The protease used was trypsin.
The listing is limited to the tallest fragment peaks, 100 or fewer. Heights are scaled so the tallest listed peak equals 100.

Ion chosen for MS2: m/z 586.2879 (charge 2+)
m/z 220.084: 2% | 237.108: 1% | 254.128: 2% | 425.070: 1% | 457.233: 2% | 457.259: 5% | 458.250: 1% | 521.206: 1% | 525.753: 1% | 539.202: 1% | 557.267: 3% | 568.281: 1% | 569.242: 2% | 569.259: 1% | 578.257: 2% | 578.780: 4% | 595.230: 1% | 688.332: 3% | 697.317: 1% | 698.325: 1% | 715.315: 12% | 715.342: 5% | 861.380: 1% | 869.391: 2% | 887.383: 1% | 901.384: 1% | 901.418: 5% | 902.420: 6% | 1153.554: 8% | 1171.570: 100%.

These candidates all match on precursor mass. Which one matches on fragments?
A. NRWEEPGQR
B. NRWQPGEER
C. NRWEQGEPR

A, which is NRWEEPGQR.

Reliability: 99%
Fragment annotation:
254.13: b2-NH3
457.23: b3
457.26: y4
568.28: y5-H2O
569.24: b4-NH3
569.26: y5-NH3
697.32: b5-H2O
715.32: b5
715.34: y6
869.39: b7
901.42: y7
902.42: y7 13C
1171.57: prec